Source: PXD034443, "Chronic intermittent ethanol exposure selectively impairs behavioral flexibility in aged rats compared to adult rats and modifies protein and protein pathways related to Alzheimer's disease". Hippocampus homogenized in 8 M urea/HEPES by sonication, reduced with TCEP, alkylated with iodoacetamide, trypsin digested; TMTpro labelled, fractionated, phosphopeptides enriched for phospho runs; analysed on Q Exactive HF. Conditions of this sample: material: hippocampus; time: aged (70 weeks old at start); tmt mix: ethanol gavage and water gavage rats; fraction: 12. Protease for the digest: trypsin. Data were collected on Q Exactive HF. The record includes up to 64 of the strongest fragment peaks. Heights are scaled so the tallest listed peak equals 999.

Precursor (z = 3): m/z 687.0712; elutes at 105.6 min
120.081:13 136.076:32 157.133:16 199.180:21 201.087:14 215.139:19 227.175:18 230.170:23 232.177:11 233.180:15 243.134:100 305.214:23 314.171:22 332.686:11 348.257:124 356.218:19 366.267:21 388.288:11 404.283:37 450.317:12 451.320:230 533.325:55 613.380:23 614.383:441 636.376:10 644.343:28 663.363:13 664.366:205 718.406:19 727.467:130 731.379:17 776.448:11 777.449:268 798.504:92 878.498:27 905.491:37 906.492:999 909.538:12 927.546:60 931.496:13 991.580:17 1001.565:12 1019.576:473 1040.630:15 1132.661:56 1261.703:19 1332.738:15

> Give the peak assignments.
451.320 y1 +K(+304.21) | 614.383 y2 +Y | 727.467 y3 +I | 798.504 y4 +A | 927.546 y5 +E | 1040.630 y6 +I | 404.283 b1 +(+304.21)-V | 533.325 b2 +E | 664.366 b3 +M | 777.449 b4 +L | 906.492 b5 +E | 1019.576 b6 +I | 1132.661 b7 +I | 1261.703 b8 +E | 1332.738 b9 +A | 909.538 y5-H2O | 1001.565 b6-H2O | 636.376 a3 | 878.498 a5 | 991.580 a6 | 199.180 int II-CO | 201.087 int EA | 215.139 int LE-CO | 227.175 int II | 243.134 int LE | 314.171 int IEA | 356.218 int LEI | 136.076 imm Y | 305.214 tag ion

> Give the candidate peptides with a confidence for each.
(+304.21)-VEMLEIIEAIYK(+304.21) 99%

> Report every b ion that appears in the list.
b1, b2, b3, b4, b5, b6, b7, b8 and b9.

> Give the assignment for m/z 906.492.
The peak at m/z 906.492 belongs to b5, i.e. the first 5 residues (VEMLE), charge 1+.

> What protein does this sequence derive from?
Visinin-like protein 1 (Vsnl1, P62762), residues 119 to 130.

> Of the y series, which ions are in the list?
y1, y2, y3, y4, y5 and y6.